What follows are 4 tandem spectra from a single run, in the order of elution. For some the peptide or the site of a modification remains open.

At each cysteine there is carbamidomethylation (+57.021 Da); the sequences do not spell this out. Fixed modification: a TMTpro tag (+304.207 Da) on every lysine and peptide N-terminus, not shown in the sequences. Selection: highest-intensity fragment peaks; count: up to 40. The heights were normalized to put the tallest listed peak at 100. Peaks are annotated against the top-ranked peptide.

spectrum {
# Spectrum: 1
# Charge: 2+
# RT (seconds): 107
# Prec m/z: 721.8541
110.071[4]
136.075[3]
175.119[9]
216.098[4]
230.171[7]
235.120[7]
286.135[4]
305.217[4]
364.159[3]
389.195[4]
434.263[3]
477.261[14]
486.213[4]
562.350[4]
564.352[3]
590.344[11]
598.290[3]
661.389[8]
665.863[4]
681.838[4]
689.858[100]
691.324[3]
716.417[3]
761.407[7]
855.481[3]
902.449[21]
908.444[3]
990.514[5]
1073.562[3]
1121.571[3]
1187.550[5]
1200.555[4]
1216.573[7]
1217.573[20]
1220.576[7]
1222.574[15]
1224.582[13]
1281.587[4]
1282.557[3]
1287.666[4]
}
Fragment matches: 175.12 is y1; 389.20 is y3-CH4SO; 477.26 is b2; 562.35 is a3; 590.34 is b3; 661.39 is b4; 689.86 is p-CH4SO(2+); 902.45 is y8-CH4SO; 990.51 is b7
Match: GDIASQNMM(+15.99)R
Est. probability: 75%
Alternatives: GDIASQNM(+15.99)MR (confidence 20%)
The fragments leave the site open.
Protein: Collagen alpha-1(XII) chain (COL12A1, Q99715)
Observed mass: 1441.694 Da

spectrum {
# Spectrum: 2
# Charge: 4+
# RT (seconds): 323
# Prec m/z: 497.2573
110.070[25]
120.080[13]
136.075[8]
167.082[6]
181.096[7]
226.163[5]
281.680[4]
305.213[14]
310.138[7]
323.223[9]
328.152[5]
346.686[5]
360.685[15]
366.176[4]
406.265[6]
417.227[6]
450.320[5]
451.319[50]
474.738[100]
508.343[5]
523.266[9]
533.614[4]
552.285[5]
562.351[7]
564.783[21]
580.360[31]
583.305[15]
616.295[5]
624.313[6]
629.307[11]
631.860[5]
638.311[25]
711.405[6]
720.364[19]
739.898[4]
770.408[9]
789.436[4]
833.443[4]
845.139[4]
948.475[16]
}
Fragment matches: 110.07 is imm(H); 136.08 is imm(Y); 226.16 is y1(2+); 281.68 is y2-H2O(2+); 305.21 is tag ion; 310.14 is internal-PTE-H2O; 328.15 is internal-PTE; 360.69 is b3(2+); 366.18 is internal-DHL; 417.23 is b4(2+); 451.32 is y1; 474.74 is b5(2+); 523.27 is b6(2+); 562.35 is y2-H2O; 564.78 is b7-H2O(2+); 580.36 is y2; 583.31 is b2; 629.31 is b8-H2O(2+); 638.31 is b8(2+); 711.41 is y3; 720.36 is b3; 833.44 is b4; 948.48 is b5
Match: YDHLDPTEMEK
Est. probability: 99%
PTMs: only the fixed ones
Backbone bonds with an ion: 8 of 10
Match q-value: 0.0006
Protein: Heat shock 70 kDa protein 4L (HSPA4L, O95757)
Observed mass: 1985.000 Da
Order not fixed by the main ion series: Y1-D2, T7-E8

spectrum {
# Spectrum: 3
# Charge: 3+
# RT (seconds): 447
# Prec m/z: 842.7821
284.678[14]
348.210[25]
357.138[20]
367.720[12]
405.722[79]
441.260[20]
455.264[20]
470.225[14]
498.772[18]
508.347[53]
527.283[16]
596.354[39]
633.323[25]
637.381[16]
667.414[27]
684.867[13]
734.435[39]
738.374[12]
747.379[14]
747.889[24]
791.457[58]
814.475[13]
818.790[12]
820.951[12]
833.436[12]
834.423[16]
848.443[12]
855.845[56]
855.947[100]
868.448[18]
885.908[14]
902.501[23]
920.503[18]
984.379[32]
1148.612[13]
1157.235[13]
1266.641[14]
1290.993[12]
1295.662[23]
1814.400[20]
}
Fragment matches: 348.21 is b4(2+); 357.14 is internal-SGPD; 367.72 is y4(2+); 405.72 is b5(2+); 455.26 is b6(2+); 498.77 is b7(2+); 508.35 is y2; 527.28 is b8(2+); 596.35 is b3; 633.32 is b10(2+); 637.38 is y3; 734.44 is y4; 738.37 is b12-H2O(2+); 747.38 is b12(2+); 791.46 is y5; 868.45 is b14(2+); 902.50 is y6-H2O; 920.50 is y6; 1148.61 is y8
Match: GPHVDVSGPDIDIEGPEGK
Est. probability: 99%
PTMs: only the fixed ones
Backbone bonds with an ion: 14 of 18
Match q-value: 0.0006
Protein: Neuroblast differentiation-associated protein AHNAK (AHNAK, Q09666)
Observed mass: 2525.324 Da
Order not fixed by the main ion series: G1-H3, P9-D10, G18-K19

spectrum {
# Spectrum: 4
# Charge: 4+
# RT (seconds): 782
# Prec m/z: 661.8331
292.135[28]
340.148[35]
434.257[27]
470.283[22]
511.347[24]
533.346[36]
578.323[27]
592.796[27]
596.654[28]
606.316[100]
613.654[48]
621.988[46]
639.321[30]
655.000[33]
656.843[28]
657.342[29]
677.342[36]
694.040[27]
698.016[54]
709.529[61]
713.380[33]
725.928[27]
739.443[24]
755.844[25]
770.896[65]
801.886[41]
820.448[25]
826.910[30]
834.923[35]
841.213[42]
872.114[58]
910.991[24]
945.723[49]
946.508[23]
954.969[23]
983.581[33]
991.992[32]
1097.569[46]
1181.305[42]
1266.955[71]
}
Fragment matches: 292.14 is y2; 434.26 is b1; 606.32 is b8(2+); 656.84 is b9(2+); 657.34 is p-H2O(4+); 677.34 is b3; 713.38 is b10(2+); 770.90 is b11(2+); 834.92 is b12(2+); 946.51 is b6
Match: EENVGLHQTLDQTLNELNCI
Est. probability: 90%
PTMs: only the fixed ones
Backbone bonds with an ion: 9 of 19
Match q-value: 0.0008
Protein: Tropomyosin alpha-4 chain (TPM4, P67936)
Observed mass: 2643.303 Da
Order not fixed by the main ion series: E2-N3, V4-L6, H7-Q8, T13-N18, C19-I20

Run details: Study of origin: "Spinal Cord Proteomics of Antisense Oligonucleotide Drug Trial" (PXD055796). The sample was obtained from Homo sapiens. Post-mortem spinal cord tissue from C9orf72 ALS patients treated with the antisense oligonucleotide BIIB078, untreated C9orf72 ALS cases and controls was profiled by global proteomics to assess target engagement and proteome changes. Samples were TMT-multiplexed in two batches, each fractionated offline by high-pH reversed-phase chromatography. The sample: run type: fraction series; material: spinal cord tissue; extract: high-pH reversed-phase peptide fraction; fraction: 55. For digestion, trypsin was used. The spectra come from Orbitrap Astral, and fragmentation was by HCD.